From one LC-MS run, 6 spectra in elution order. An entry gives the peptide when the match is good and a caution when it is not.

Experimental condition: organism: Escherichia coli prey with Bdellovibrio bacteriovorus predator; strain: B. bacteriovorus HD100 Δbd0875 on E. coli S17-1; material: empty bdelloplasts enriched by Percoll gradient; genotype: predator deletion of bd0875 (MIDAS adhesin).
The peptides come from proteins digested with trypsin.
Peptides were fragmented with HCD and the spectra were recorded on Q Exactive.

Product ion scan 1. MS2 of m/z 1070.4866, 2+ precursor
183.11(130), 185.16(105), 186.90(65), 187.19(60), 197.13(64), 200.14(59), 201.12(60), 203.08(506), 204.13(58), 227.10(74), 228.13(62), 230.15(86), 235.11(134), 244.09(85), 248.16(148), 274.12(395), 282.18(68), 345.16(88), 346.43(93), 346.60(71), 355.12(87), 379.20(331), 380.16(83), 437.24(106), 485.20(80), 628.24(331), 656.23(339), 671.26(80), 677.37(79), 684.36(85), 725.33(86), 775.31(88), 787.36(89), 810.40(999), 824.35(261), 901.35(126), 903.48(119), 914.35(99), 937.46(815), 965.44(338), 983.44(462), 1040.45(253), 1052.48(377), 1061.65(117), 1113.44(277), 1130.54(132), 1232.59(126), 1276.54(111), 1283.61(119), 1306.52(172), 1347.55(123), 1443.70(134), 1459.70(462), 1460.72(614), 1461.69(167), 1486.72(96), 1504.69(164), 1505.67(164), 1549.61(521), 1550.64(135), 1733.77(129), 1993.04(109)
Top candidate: AMAYAQGADYLEQDLVMTK with a sodium ion in place of a proton (+21.982 Da) (unlocalised) [40%]
Precursor neutral mass: 2138.959 Da
Identified fragments:
183.11(130) = none, 185.16(105) = none, 186.90(65) = none, 187.19(60) = none, 197.13(64) = none, 200.14(59) = none, 201.12(60) = none, 203.08(506) = b2+, 204.13(58) = none, 227.10(74) = none, 228.13(62) = none, 230.15(86) = y2-H2O+, 235.11(134) = none, 244.09(85) = none, 248.16(148) = y2+, 274.12(395) = b3+, 282.18(68) = none, 345.16(88) = none, 346.43(93) = none, 346.60(71) = none, 355.12(87) = none, 379.20(331) = y3+, 380.16(83) = none, 437.24(106) = none, 485.20(80) = none, 628.24(331) = none, 656.23(339) = none, 671.26(80) = none, 677.37(79) = none, 684.36(85) = none, 725.33(86) = none, 775.31(88) = none, 787.36(89) = none, 810.40(999) = none, 824.35(261) = none, 901.35(126) = b9+, 903.48(119) = none, 914.35(99) = none, 937.46(815) = none, 965.44(338) = none, 983.44(462) = none, 1040.45(253) = none, 1052.48(377) = none, 1061.65(117) = none, 1113.44(277) = none, 1130.54(132) = none, 1232.59(126) = none, 1276.54(111) = none, 1283.61(119) = none, 1306.52(172) = b12+, 1347.55(123) = none, 1443.70(134) = none, 1459.70(462) = none, 1460.72(614) = none, 1461.69(167) = none, 1486.72(96) = none, 1504.69(164) = y13+, 1505.67(164) = none, 1549.61(521) = b14+, 1550.64(135) = none, 1733.77(129) = none, 1993.04(109) = none

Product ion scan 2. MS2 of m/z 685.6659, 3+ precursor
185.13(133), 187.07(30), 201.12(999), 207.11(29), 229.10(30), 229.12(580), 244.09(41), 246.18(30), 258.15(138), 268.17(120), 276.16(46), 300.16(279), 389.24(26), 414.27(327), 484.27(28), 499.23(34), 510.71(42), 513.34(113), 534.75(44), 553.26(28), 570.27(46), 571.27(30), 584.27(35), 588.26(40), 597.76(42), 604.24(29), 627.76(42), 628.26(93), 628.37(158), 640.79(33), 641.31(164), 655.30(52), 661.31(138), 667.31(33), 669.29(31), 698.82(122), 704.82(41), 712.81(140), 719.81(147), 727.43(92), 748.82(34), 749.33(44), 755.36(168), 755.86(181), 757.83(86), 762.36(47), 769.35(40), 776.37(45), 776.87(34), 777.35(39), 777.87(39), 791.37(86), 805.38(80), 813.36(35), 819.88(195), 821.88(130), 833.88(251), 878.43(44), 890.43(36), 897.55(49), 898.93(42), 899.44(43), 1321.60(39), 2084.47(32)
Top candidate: DLALAYSPGVAAPC[Carbamidomethyl]LEIEK plus a calcium ion in place of two protons (+37.947 Da), site not determined [90%]
Precursor neutral mass: 2053.976 Da
Identified fragments:
185.13(133) = int. LA, 187.07(30) = none, 201.12(999) = a2+, 207.11(29) = none, 229.10(30) = none, 229.12(580) = b2+, 244.09(41) = none, 246.18(30) = none, 258.15(138) = y2-H2O+, 268.17(120) = none, 276.16(46) = y2+, 300.16(279) = b3+, 389.24(26) = y3+, 414.27(327) = none, 484.27(28) = b5+, 499.23(34) = none, 510.71(42) = none, 513.34(113) = none, 534.75(44) = none, 553.26(28) = none, 570.27(46) = none, 571.27(30) = none, 584.27(35) = y10++, 588.26(40) = none, 597.76(42) = none, 604.24(29) = none, 627.76(42) = none, 628.26(93) = none, 628.37(158) = none, 640.79(33) = none, 641.31(164) = none, 655.30(52) = none, 661.31(138) = y12++, 667.31(33) = none, 669.29(31) = none, 698.82(122) = none, 704.82(41) = y13++, 712.81(140) = none, 719.81(147) = none, 727.43(92) = none, 748.82(34) = none, 749.33(44) = none, 755.36(168) = none, 755.86(181) = none, 757.83(86) = none, 762.36(47) = none, 769.35(40) = none, 776.37(45) = none, 776.87(34) = none, 777.35(39) = y14-H2O++, 777.87(39) = none, 791.37(86) = none, 805.38(80) = none, 813.36(35) = y15-NH3++, 819.88(195) = none, 821.88(130) = y15++, 833.88(251) = none, 878.43(44) = y16++, 890.43(36) = none, 897.55(49) = none, 898.93(42) = none, 899.44(43) = none, 1321.60(39) = y12+, 2084.47(32) = none

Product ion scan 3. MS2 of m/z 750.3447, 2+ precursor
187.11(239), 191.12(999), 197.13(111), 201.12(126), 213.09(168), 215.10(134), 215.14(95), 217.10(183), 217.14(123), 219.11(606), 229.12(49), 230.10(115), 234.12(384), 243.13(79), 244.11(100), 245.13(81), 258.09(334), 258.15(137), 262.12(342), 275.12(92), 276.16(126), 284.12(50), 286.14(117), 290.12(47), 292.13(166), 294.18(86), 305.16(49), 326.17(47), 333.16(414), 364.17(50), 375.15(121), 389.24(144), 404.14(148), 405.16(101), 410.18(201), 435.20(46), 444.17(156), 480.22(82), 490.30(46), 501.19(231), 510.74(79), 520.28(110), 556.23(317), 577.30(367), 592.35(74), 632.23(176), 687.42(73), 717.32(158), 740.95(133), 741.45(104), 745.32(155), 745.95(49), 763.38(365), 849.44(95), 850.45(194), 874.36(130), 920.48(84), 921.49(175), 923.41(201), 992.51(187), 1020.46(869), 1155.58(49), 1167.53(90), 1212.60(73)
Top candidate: AFNFPC[Carbamidomethyl]WGMLEK [99%]
Theoretical neutral mass: 1498.6737 Da; Precursor neutral mass: 1498.675 Da; Cleavage: one end was not made by the enzyme; Order not shown by the fragments: A1-F2, E11-K12
Identified fragments:
187.11(239) = none, 191.12(999) = a2+, 197.13(111) = none, 201.12(126) = none, 213.09(168) = none, 215.10(134) = none, 215.14(95) = int. LE-CO, 217.10(183) = none, 217.14(123) = int. FP-CO, 219.11(606) = b2+, 229.12(49) = none, 230.10(115) = int. PC[Carbamidomethyl]-CO, 234.12(384) = int. FN-CO, 243.13(79) = int. LE, 244.11(100) = int. WG, 245.13(81) = int. FP, 258.09(334) = int. PC[Carbamidomethyl], 258.15(137) = y2-H2O+, 262.12(342) = int. FN, 275.12(92) = none, 276.16(126) = y2+, 284.12(50) = none, 286.14(117) = none, 290.12(47) = none, 292.13(166) = none, 294.18(86) = none, 305.16(49) = a3+, 326.17(47) = none, 333.16(414) = b3+, 364.17(50) = none, 375.15(121) = int. WGM, 389.24(144) = y3+, 404.14(148) = int. C[Carbamidomethyl]WG, 405.16(101) = int. FPC[Carbamidomethyl], 410.18(201) = none, 435.20(46) = none, 444.17(156) = int. PC[Carbamidomethyl]W, 480.22(82) = b4+, 490.30(46) = none, 501.19(231) = int. PC[Carbamidomethyl]WG, 510.74(79) = y8++, 520.28(110) = y4+, 556.23(317) = none, 577.30(367) = y5+, 592.35(74) = none, 632.23(176) = int. PC[Carbamidomethyl]WGM, 687.42(73) = none, 717.32(158) = none, 740.95(133) = none, 741.45(104) = none, 745.32(155) = int. PC[Carbamidomethyl]WGML, 745.95(49) = none, 763.38(365) = y6+, 849.44(95) = none, 850.45(194) = none, 874.36(130) = none, 920.48(84) = none, 921.49(175) = none, 923.41(201) = y7+, 992.51(187) = none, 1020.46(869) = y8+, 1155.58(49) = none, 1167.53(90) = y9+, 1212.60(73) = none

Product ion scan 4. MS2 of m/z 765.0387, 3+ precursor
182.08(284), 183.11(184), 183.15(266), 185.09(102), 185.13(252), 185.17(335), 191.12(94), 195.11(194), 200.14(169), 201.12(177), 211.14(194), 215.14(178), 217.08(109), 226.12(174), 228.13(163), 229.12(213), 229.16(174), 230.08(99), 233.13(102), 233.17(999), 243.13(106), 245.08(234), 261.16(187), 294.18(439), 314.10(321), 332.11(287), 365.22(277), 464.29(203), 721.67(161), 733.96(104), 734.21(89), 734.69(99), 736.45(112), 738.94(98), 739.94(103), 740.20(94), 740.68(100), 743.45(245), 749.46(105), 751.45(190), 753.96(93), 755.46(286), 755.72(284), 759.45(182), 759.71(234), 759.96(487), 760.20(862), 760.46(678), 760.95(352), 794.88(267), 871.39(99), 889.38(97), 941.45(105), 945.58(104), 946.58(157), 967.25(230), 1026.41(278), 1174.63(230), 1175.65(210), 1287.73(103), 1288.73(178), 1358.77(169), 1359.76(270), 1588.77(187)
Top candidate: FLDESLPLENGSYQDVVAFK + a sodium ion in place of a proton (+21.982 Da) (site open) [40%]
Precursor neutral mass: 2292.094 Da
Identified fragments:
182.08(284) = none, 183.11(184) = y3++, 183.15(266) = none, 185.09(102) = none, 185.13(252) = none, 185.17(335) = none, 191.12(94) = none, 195.11(194) = none, 200.14(169) = none, 201.12(177) = none, 211.14(194) = none, 215.14(178) = none, 217.08(109) = none, 226.12(174) = none, 228.13(163) = none, 229.12(213) = none, 229.16(174) = none, 230.08(99) = none, 233.13(102) = none, 233.17(999) = a2+, 243.13(106) = none, 245.08(234) = none, 261.16(187) = b2+, 294.18(439) = y2+, 314.10(321) = none, 332.11(287) = none, 365.22(277) = y3+, 464.29(203) = y4+, 721.67(161) = none, 733.96(104) = none, 734.21(89) = none, 734.69(99) = none, 736.45(112) = none, 738.94(98) = none, 739.94(103) = none, 740.20(94) = none, 740.68(100) = none, 743.45(245) = none, 749.46(105) = none, 751.45(190) = none, 753.96(93) = none, 755.46(286) = none, 755.72(284) = none, 759.45(182) = none, 759.71(234) = none, 759.96(487) = none, 760.20(862) = none, 760.46(678) = none, 760.95(352) = none, 794.88(267) = y14++, 871.39(99) = none, 889.38(97) = none, 941.45(105) = none, 945.58(104) = none, 946.58(157) = none, 967.25(230) = none, 1026.41(278) = none, 1174.63(230) = none, 1175.65(210) = none, 1287.73(103) = none, 1288.73(178) = none, 1358.77(169) = none, 1359.76(270) = none, 1588.77(187) = y14+

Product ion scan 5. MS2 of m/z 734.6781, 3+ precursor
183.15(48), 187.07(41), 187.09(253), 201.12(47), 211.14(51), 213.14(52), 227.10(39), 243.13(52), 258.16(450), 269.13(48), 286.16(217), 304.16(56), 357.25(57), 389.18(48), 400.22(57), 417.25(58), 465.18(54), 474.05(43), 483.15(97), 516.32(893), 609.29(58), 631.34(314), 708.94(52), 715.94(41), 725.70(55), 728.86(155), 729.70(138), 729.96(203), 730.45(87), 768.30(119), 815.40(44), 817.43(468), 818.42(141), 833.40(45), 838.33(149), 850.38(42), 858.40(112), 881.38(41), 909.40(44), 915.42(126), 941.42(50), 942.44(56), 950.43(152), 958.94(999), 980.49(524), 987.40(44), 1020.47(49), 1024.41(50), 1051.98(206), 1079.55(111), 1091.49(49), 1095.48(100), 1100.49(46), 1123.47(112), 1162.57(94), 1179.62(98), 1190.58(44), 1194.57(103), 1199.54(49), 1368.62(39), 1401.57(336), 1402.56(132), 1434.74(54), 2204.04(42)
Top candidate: VWSNSGDLQNVYWDVLER and a sodium ion in place of a proton (+21.982 Da), position not fixed by the fragments [90%]
Precursor neutral mass: 2201.012 Da
Identified fragments:
183.15(48) = none, 187.07(41) = none, 187.09(253) = none, 201.12(47) = none, 211.14(51) = none, 213.14(52) = none, 227.10(39) = none, 243.13(52) = int. LE, 258.16(450) = a2+, 269.13(48) = none, 286.16(217) = b2+, 304.16(56) = y2+, 357.25(57) = none, 389.18(48) = none, 400.22(57) = y3-NH3+, 417.25(58) = y3+, 465.18(54) = int. YWD, 474.05(43) = none, 483.15(97) = none, 516.32(893) = y4+, 609.29(58) = none, 631.34(314) = y5+, 708.94(52) = none, 715.94(41) = none, 725.70(55) = none, 728.86(155) = none, 729.70(138) = none, 729.96(203) = none, 730.45(87) = none, 768.30(119) = b7+, 815.40(44) = none, 817.43(468) = y6+, 818.42(141) = none, 833.40(45) = none, 838.33(149) = none, 850.38(42) = none, 858.40(112) = y14++, 881.38(41) = b8+, 909.40(44) = none, 915.42(126) = y15++, 941.42(50) = none, 942.44(56) = none, 950.43(152) = y16-NH3++, 958.94(999) = y16++, 980.49(524) = y7+, 987.40(44) = none, 1020.47(49) = none, 1024.41(50) = none, 1051.98(206) = y17++, 1079.55(111) = y8+, 1091.49(49) = none, 1095.48(100) = a10+, 1100.49(46) = none, 1123.47(112) = b10+, 1162.57(94) = none, 1179.62(98) = none, 1190.58(44) = none, 1194.57(103) = none, 1199.54(49) = none, 1368.62(39) = none, 1401.57(336) = none, 1402.56(132) = none, 1434.74(54) = y11+, 2204.04(42) = none

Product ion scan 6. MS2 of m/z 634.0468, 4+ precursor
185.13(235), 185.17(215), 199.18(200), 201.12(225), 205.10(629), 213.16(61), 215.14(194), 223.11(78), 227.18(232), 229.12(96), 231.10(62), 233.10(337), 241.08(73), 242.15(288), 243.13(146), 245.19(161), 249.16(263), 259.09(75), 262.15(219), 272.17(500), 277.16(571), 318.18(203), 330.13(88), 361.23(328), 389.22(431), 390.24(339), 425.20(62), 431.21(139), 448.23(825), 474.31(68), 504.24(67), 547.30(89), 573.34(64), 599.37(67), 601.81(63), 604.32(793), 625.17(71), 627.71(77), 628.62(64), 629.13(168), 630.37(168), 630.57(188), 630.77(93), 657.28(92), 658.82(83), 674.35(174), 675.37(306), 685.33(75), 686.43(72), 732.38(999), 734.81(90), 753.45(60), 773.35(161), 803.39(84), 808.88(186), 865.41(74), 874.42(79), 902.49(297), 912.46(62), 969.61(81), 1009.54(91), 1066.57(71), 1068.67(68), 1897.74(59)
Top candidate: TMEEALELANDTQYGLGAGVWSR with a sodium ion in place of a proton (+21.982 Da) (unlocalised) [90%]
Precursor neutral mass: 2532.158 Da
Identified fragments:
185.13(235) = int. AL, 185.17(215) = none, 199.18(200) = none, 201.12(225) = none, 205.10(629) = a2+, 213.16(61) = none, 215.14(194) = int. LE-CO, 223.11(78) = none, 227.18(232) = none, 229.12(96) = none, 231.10(62) = int. EE-CO, 233.10(337) = b2+, 241.08(73) = int. EE-H2O, 242.15(288) = int. LGA, 243.13(146) = int. LE, 245.19(161) = none, 249.16(263) = none, 259.09(75) = int. EE, 262.15(219) = y2+, 272.17(500) = none, 277.16(571) = none, 318.18(203) = none, 330.13(88) = int. EEA, 361.23(328) = none, 389.22(431) = none, 390.24(339) = none, 425.20(62) = none, 431.21(139) = y3-NH3+, 448.23(825) = y3+, 474.31(68) = none, 504.24(67) = none, 547.30(89) = y4+, 573.34(64) = none, 599.37(67) = none, 601.81(63) = none, 604.32(793) = y5+, 625.17(71) = none, 627.71(77) = none, 628.62(64) = none, 629.13(168) = none, 630.37(168) = none, 630.57(188) = none, 630.77(93) = none, 657.28(92) = none, 658.82(83) = none, 674.35(174) = none, 675.37(306) = none, 685.33(75) = none, 686.43(72) = none, 732.38(999) = y7+, 734.81(90) = none, 753.45(60) = none, 773.35(161) = y14++, 803.39(84) = none, 808.88(186) = y15++, 865.41(74) = none, 874.42(79) = none, 902.49(297) = y9+, 912.46(62) = none, 969.61(81) = none, 1009.54(91) = none, 1066.57(71) = none, 1068.67(68) = none, 1897.74(59) = none